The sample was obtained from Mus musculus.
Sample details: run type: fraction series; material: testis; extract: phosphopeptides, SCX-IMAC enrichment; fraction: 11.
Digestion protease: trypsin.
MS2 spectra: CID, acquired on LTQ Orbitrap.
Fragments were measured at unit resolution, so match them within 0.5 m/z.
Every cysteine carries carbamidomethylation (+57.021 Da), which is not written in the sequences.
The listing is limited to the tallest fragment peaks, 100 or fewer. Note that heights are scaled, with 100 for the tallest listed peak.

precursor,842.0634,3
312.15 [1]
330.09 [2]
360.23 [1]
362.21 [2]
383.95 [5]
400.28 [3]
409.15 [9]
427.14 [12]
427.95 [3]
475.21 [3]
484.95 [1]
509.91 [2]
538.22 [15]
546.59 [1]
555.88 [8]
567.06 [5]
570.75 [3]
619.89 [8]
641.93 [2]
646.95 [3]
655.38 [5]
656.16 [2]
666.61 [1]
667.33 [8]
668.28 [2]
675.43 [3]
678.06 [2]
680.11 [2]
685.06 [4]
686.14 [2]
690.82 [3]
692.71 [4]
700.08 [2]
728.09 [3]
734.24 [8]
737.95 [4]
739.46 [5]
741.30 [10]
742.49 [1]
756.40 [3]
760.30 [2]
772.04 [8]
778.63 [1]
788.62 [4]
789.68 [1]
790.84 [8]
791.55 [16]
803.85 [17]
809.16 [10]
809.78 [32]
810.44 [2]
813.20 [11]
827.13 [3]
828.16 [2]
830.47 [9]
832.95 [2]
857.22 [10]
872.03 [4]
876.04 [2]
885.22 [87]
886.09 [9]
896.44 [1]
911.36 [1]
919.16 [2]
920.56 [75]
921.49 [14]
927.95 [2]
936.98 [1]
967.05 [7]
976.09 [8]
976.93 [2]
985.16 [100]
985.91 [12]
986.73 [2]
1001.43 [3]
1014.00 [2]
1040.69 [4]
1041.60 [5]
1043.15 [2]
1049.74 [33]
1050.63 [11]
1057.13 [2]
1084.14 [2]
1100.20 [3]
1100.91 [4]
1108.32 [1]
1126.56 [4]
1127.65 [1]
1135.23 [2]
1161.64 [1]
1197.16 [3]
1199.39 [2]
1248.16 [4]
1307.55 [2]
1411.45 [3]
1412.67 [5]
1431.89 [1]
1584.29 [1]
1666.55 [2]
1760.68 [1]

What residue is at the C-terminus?
Residue: arginine (R).

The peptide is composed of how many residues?
24 residues in total.

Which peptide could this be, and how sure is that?
(pyro)-QVDTEEAGMVTAATASNVKAS(ph)PKR [85%] / (pyro)-QVDTEEAGMVTAAT(ph)ASNVKASPKR [10%] / (pyro)-QVDTEEAGMVTAATAS(ph)NVKASPKR [5%]
The peaks do not settle the modification site.

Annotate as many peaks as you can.
400.28  y3
567.06  y4
619.89  y11++
655.38  y12++
690.82  y13++
741.30  y14++
790.84  y15++
885.22  y17++
920.56  y18++
985.16  y19++
1049.74  y20++
1100.20  y21++
772.04  y22+++
427.14  b4
555.88  b5
756.40  b7
813.20  b8
1043.15  b10
830.47  b17++
570.75  y11-H3PO4++
976.09  y19-H2O++
409.15  b4-H2O
538.22  b5-H2O
1126.56  b23-H3PO4++
809.78  precursor-H3PO4+++
427.95  b4 M+1

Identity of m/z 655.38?
The peak at m/z 655.38 comes from y12++, that is, the last 12 residues (ATASNVKASPKR), charge 2+.

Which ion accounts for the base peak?
m/z 985.16, ion y19++, the last 19 residues (EAGMVTAATASNVKASPKR), charge 2+.